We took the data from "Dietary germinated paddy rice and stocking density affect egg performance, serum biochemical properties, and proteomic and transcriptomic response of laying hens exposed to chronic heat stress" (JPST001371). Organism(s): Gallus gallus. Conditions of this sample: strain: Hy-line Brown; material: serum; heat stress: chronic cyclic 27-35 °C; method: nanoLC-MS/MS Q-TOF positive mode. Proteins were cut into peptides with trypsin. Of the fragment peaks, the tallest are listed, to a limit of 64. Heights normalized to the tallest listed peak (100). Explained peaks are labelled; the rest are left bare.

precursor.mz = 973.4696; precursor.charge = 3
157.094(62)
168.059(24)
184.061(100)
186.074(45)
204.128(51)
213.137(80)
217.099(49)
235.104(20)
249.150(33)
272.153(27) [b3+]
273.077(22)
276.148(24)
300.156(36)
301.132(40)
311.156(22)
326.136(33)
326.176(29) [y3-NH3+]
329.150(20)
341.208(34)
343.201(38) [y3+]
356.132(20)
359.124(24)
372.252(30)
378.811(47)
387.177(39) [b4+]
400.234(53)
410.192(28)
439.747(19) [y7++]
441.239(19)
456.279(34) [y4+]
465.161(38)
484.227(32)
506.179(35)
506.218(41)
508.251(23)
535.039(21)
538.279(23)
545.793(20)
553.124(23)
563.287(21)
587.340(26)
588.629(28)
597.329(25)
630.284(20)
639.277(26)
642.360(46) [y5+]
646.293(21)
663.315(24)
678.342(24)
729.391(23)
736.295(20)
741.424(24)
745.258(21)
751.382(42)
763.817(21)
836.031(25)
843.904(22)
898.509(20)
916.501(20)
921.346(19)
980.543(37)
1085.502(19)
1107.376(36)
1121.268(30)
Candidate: TGLDSPTGLDFSDITANSFTVHWIAPR
ID confidence: 0.60
Neutral mass: 2917.387 Da